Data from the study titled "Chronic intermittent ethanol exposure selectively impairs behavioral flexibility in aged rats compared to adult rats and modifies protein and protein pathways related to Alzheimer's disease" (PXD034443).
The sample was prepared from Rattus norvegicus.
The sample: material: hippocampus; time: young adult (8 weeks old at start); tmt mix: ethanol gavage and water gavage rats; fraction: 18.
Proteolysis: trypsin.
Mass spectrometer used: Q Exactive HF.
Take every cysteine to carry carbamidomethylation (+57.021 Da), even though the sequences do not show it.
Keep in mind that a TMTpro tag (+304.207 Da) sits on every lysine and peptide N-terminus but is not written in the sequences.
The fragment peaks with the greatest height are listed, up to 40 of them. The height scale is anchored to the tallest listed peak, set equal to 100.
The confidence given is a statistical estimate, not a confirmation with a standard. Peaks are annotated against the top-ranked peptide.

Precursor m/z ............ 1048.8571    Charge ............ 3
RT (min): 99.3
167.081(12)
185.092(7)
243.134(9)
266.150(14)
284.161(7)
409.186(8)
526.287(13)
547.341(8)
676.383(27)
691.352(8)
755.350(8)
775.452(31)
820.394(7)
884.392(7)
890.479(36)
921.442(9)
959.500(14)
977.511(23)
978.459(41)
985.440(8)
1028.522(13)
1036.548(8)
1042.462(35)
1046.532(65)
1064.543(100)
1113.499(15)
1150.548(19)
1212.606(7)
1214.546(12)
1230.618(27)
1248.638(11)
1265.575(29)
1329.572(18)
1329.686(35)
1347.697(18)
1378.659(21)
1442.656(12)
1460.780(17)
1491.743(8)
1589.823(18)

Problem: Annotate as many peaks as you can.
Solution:
- int(SP-H2O), 167.081
- int(SP), 185.092
- int(IE), 243.134
- int(PSV-H2O), 266.150
- int(PSV), 284.161
- y3+, 409.186
- int(PSVLE), 526.287
- b2+, 547.341
- b3+, 676.383
- y6-CH4SO+, 691.352
- y6+, 755.350
- b4+, 775.452
- y7-CH4SO+, 820.394
- y7+, 884.392
- b5+, 890.479
- y8-CH4SO+, 921.442
- b6-H2O+, 959.500
- b6+, 977.511
- y9-CH4SO+, 978.459
- y8+, 985.440
- a7+, 1036.548
- y9+, 1042.462
- b7-H2O+, 1046.532
- b7+, 1064.543
- y10+, 1113.499
- y11-CH4SO+, 1150.548
- y11+, 1214.546
- b9-H2O+, 1230.618
- b9+, 1248.638
- y12-CH4SO+, 1265.575
- y12+, 1329.572
- b10-H2O+, 1329.686
- b10+, 1347.697
- y13-CH4SO+, 1378.659
- y13+, 1442.656
- b11+, 1460.780
- y14-CH4SO+, 1491.743
- b12+, 1589.823

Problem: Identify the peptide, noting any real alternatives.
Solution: {"EIEVDSSPSVLEILDTAGTEQFASM[Oxidation]R": "confident"}

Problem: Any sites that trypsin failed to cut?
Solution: Missed cleavages: none.